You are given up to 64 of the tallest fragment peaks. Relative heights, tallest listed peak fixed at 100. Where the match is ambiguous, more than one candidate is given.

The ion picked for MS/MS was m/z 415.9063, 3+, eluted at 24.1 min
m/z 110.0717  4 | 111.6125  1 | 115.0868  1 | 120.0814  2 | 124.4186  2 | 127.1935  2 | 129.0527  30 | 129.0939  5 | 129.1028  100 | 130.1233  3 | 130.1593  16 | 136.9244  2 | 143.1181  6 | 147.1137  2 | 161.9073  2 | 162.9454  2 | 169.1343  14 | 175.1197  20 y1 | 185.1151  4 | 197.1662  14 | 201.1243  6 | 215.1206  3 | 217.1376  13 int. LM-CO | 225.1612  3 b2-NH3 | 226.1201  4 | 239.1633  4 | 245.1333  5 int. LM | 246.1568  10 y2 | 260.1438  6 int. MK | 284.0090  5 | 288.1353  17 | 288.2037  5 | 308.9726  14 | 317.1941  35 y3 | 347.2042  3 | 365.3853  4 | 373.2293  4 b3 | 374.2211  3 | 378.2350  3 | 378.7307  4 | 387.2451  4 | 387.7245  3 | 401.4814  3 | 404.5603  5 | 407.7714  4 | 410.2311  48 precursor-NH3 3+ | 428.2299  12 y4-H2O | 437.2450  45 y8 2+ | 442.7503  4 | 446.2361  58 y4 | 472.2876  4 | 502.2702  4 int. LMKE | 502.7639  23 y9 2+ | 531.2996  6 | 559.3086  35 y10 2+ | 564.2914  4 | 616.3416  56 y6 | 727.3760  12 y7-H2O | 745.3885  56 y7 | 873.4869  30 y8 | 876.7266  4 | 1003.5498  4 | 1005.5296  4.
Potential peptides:
1. KLMKEGLEAAR - confident
Modifications: none
Chemical formula: C53H96N16O16S
Error: +4.8 ppm
Matched intensity: 59%
Bonds covered: 9 of 10
Source protein: Betaine--homocysteine S-methyltransferase 1 (BHMT, Q93088)
Position in protein: 229-239
Precursor neutral mass: 1244.697 Da
Stretches of unproven order: G6-L7

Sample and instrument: The sample is from Homo sapiens. MS/MS fragmentation: HCD.